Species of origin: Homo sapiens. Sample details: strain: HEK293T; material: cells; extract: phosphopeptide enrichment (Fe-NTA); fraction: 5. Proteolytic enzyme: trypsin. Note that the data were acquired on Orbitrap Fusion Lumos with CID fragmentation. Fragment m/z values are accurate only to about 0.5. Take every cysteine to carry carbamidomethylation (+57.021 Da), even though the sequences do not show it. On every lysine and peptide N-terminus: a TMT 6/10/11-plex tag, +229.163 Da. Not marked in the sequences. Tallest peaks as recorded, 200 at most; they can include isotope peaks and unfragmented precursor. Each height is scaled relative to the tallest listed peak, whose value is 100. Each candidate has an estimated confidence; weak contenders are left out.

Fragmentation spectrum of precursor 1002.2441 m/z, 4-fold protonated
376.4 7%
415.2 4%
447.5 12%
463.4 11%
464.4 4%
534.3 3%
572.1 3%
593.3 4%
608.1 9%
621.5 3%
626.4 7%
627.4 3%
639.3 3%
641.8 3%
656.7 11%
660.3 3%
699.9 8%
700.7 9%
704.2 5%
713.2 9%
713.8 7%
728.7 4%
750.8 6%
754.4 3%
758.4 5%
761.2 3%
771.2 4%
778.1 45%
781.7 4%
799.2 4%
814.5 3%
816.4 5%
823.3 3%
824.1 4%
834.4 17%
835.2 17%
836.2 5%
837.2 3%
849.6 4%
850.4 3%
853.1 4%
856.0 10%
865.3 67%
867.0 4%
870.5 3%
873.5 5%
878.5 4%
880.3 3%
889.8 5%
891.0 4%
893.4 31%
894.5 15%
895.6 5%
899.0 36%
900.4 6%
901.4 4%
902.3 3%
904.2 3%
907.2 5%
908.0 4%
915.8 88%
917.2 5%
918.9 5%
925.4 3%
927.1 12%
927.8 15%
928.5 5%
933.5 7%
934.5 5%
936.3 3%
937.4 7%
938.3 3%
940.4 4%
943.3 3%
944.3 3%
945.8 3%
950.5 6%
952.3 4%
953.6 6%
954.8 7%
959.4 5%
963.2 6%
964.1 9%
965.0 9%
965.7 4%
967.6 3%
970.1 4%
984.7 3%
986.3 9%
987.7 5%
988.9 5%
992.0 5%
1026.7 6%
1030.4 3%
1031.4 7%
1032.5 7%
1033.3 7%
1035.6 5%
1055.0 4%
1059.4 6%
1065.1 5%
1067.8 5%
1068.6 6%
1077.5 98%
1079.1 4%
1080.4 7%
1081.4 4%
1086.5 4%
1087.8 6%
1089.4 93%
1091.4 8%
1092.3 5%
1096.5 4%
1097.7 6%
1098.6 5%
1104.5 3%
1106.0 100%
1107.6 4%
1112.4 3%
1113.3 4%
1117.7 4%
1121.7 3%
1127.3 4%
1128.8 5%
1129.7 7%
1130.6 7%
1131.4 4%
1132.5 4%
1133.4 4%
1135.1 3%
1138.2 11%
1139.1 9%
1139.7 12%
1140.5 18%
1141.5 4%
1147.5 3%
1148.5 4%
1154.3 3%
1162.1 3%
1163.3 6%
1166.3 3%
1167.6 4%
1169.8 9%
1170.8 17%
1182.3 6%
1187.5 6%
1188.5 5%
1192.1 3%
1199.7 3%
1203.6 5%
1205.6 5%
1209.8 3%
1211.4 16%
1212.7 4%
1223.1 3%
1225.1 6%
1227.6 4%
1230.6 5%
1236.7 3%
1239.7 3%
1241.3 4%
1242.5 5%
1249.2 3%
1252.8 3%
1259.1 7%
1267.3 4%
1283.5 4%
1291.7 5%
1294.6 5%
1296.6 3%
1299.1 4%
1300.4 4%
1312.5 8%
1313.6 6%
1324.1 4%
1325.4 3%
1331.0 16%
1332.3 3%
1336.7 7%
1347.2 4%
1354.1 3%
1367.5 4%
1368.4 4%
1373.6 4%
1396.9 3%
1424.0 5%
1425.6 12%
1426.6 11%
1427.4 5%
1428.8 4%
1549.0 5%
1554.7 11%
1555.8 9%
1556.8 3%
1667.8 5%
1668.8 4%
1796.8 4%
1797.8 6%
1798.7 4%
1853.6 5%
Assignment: LDDQS(ph)EDEALELEGPLITPGSGSIYSSPGLYSK - 99%
Modified residues: phosphorylation on S5; Chemical formula: C167[13C]8H276N37[15N]2O65P; Calculated monoisotopic mass: 4004.9437 Da; Precursor mass error: +0.9 ppm; Share of listed intensity explained: 46%; Bond coverage: 13 of 32; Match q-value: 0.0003; Species: Homo sapiens; Order not fixed by the main ion series: L1-D7, E8-A9, P15-I17, P19-S27, P28-L30
Annotated peaks: 376.4 is y1, 447.5 is y6(2+), 463.4 is y2, 464.4 is y2 M+1, 626.4 is y3, 627.4 is y3 M+1, 778.1 is b11(2+), 834.4 is b12(2+), 865.3 is y15(2+), 893.4 is y6, 894.5 is y6 M+1, 899.0 is b13(2+), 915.8 is y16(2+), 1077.5 is y19(2+), 1089.4 is b17(2+), 1106.0 is y20(2+), 1112.4 is b7, 1139.7 is b18(2+), 1211.4 is b21-H3PO4(2+), 1312.5 is b9, 1313.6 is b9 M+1, 1425.6 is b10, 1426.6 is b10 M+1, 1554.7 is b11, 1555.8 is b11 M+1, 1667.8 is b12, 1668.8 is b12 M+1, 1796.8 is b13